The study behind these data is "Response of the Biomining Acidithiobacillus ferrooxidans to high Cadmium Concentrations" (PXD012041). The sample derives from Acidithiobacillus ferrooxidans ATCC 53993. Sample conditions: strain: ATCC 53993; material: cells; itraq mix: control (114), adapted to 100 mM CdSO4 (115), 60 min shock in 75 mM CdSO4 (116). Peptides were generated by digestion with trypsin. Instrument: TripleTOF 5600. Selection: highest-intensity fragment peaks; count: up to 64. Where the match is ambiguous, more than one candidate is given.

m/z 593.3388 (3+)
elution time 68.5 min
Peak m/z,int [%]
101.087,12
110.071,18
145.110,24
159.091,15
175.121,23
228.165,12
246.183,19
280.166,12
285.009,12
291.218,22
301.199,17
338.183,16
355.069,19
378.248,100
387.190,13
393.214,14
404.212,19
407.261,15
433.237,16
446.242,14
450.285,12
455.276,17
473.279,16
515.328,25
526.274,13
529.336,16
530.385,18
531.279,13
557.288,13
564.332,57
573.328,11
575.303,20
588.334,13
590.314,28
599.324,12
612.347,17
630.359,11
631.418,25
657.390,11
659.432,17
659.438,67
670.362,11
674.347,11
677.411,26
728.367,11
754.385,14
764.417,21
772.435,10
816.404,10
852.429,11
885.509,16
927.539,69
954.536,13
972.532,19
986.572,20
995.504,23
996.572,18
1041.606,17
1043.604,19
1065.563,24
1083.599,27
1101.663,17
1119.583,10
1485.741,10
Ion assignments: 291.218 (y(1) +K(+144.10)), 378.248 (y(2) +S), 564.332 (y(3) +W), 677.411 (y(4) +L), 1119.583 (y(9)), 530.385 (b(2) +(+144.10)-LK(+144.10)), 659.432 (b(3) +E), 407.261 (b(5)++ +PG), 927.539 (b(6) +N), 455.276 (b(6)-H2O++), 996.572 (b(7)-H2O), 1083.599 (b(8)-H2O), 159.091 (immonium W), 145.110 (whole tag)
Peptide candidates:
* (+144.10)-LK(+144.10)EPGNSSLWSK(+144.10) 0.99
Mods: an iTRAQ 4-plex tag on the N-terminus, an iTRAQ 4-plex tag on K2 and an iTRAQ 4-plex tag on K12; Mass error: -8.6 ppm; Matched intensity: 34%; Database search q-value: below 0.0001; Residues whose order the peaks leave open: L1-K2, P4-G5